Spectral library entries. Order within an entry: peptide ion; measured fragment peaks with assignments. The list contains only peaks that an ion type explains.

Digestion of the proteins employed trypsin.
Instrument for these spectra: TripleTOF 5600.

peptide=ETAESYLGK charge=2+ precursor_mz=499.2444
• 129.102|26 (y1-18)
• 136.074|43 (imm. Y)
• 147.115|17 (y1)
• 204.134|51 (y2)
• 288.116|14 (internal AES)
• 317.217|33 (y3)
• 413.165|20 (b4-18)
• 480.274|17 (y4)
• 567.315|100 (y5)
• 678.342|23 (y6-18)
• 696.354|54 (y6)
• 749.378|11 (y7-18)
• 767.388|57 (y7)
• 868.445|6 (y8)
Probability correct: 99%

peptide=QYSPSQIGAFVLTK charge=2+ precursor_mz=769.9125
• 120.079|7 (imm. F)
• 129.102|6 (y1-18)
• 247.143|7 (internal FV)
• 264.133|33 (a2)
• 275.099|13 (b2-17)
• 292.131|41 (b2)
• 361.154|14 (b3-18)
• 361.245|18 (y3)
• 362.139|10 (b3-17)
• 379.164|22 (b3)
• 460.318|17 (y4)
• 580.846|25 (y11^2)
• 624.353|14 (y12^2)
• 735.440|81 (y7)
• 760.910|100 (precursor-18^2)
• 848.535|44 (y8)
• 976.573|9 (y9)
• 1062.503|8 (b10-17)
• 1063.601|19 (y10)
• 1142.667|5 (y11-18)
• 1160.666|82 (y11)
• 1178.576|11 (b11)
• 1247.693|58 (y12)
• 1273.643|4 (b12-18)
• 1274.622|7 (b12-17)
Probability correct: 98%

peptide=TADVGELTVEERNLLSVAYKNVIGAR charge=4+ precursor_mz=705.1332
• 136.077|12 (imm. Y)
• 145.098|76 (a2)
• 173.092|44 (b2)
• 175.118|9 (y1)
• 187.072|7 (internal AD)
• 187.106|21 (internal SV)
• 215.101|8 (internal DV)
• 258.142|9 (internal SVA)
• 286.146|8 (y3-17)
• 288.120|100 (b3)
• 300.154|7 (internal GEL)
• 303.175|8 (y3)
• 359.194|11 (a4)
• 387.186|19 (b4)
• 399.228|6 (y4-17)
• 401.167|15 (internal DVGE)
• 416.260|18 (y4)
• 460.768|5 (y8^2)
• 515.330|13 (y5)
• 555.248|5 (b6-18)
• 573.263|6 (b6)
• 629.369|83 (y6)
• 757.470|28 (y7)
• 920.547|34 (y8)
• 966.539|9 (y17^2)
• 991.561|80 (y9)
• 1090.656|11 (y10)
• 1160.664|2 (y11-17)
• 1177.678|31 (y11)
• 1290.754|13 (y12)
• 1517.877|6 (y14)
• 2031.149|14 (y18)
• 2132.193|34 (y19)
• 2245.258|16 (y20)
• 2374.306|17 (y21)
• 2431.332|73 (y22)
• 2530.396|21 (y23)
• 2645.432|77 (y24)
• 2817.507|56 (precursor)
Probability correct: 99%

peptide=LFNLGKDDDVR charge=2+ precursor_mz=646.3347
• 120.082|17 (imm. F)
• 175.121|25 (y1)
• 186.123|6 (internal GK)
• 233.165|29 (a2)
• 261.161|32 (b2)
• 274.188|100 (y2)
• 375.204|18 (b3)
• 504.238|11 (y4)
• 589.796|18 (y10^2)
• 619.267|16 (y5)
• 747.358|16 (y6)
• 804.387|82 (y7)
• 917.468|28 (y8)
• 1014.478|10 (y9-17)
• 1018.488|57 (b9)
• 1031.512|49 (y9)
• 1161.547|7 (y10-17)
Probability correct: 99%

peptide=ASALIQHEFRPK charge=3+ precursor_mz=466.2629
• 101.071|23 (imm. Q)
• 110.072|66 (imm. H)
• 120.081|34 (imm. F)
• 129.104|40 (y1-18)
• 130.087|29 (y1-17)
• 131.081|37 (a2)
• 147.114|40 (y1)
• 379.207|14 (internal IQH)
• 395.170|19 (internal QHE)
• 433.219|29 (internal EFR)
• 462.249|67 (y7-18^2)
• 527.792|45 (y8^2)
• 547.334|74 (y4)
• 584.344|37 (b6)
• 676.381|57 (y5)
• 813.431|100 (y6)
• 924.485|43 (y7-17)
• 941.497|69 (y7)
• 1054.595|14 (y8)
• 1238.695|52 (y10)
• 1325.728|38 (y11)
Probability correct: 99%

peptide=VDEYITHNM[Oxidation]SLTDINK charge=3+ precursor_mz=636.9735
• 102.054|15 (imm. E)
• 110.073|49 (imm. H)
• 129.100|37 (y1-18)
• 130.084|18 (y1-17)
• 136.075|26 (imm. Y)
• 187.110|39 (a2)
• 215.102|91 (b2)
• 217.084|29 (internal TD)
• 244.129|30 (y2-17)
• 245.077|49 (internal DE)
• 261.155|69 (y2)
• 330.165|21 (internal LTD)
• 344.149|49 (b3)
• 353.159|22 (internal THN)
• 374.238|37 (y3)
• 408.141|43 (internal DEY)
• 507.210|21 (b4)
• 590.320|47 (y5)
• 594.794|19 (y10^2)
• 645.310|57 (y11^2)
• 701.863|38 (y12^2)
• 703.385|24 (y6)
• 783.391|55 (y13^2)
• 790.420|33 (y7)
• 858.395|12 (b7)
• 905.427|96 (y15^2)
• 987.507|38 (y9-64)
• 1051.497|34 (y9)
• 1188.546|18 (y10)
• 1289.597|19 (y11)
• 1420.615|9 (b12)
• 1630.811|25 (y14-64)
• 1676.804|22 (y14-18)
• 1694.812|100 (y14)
• 1791.839|14 (y15-18)
Probability correct: 99%